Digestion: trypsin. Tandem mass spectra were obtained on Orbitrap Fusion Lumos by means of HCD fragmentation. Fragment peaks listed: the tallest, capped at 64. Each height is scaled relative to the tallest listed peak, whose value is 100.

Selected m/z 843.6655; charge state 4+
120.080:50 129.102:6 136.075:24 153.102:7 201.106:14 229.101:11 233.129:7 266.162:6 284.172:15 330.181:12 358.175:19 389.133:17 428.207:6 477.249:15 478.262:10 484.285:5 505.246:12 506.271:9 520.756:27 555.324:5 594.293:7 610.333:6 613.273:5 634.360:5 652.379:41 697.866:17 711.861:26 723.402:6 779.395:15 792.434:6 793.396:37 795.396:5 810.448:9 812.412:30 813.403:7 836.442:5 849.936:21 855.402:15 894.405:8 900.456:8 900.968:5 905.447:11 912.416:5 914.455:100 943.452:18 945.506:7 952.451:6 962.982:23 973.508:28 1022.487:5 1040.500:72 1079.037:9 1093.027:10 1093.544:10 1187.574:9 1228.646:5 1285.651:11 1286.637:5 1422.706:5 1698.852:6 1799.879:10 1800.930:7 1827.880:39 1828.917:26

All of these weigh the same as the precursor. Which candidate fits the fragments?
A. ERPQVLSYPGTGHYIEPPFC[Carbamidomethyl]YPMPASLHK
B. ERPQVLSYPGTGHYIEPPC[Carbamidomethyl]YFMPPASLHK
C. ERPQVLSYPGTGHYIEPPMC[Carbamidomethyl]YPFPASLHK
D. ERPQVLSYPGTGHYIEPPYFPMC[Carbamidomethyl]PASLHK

Candidate D, ERPQVLSYPGTGHYIEPPYFPMC[Carbamidomethyl]PASLHK. Tally of matched b and y ions: 18 for A, 18 for B, 18 for C and 25 for D.

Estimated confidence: firm, 99%
Assignments:
ion	m/z
b16++	914.455
y9	1040.500
immonium F	120.080
y6	652.379
b16	1827.880
b14++	793.396
y7	812.412
b8	973.508
y9++	520.756
b13++	711.861
immonium Y	136.075
b17++	962.982
b15++	849.936
int. PPY	358.175
y8	943.452
int. PMC[Carbamidomethyl]	389.133
y2	284.172
int. PM-CO	201.106
int. PPYF	505.246
b12	1285.651
int. PM	229.101
b16-H2O++	905.447
b19++	1093.027
b8-H2O++	478.262
b7	810.448
y10	1187.574
int. PASLH	506.271
y10++	594.293
y1-H2O	129.102
b7-H2O	792.434
b5	610.333
b15	1698.852
b6	723.402
y2-H2O	266.162
b13	1422.706
y6-H2O	634.360
y5	555.324
y7-NH3	795.396
y4	484.285
y9-H2O	1022.487
b11	1228.646
int. PGTGHY	613.273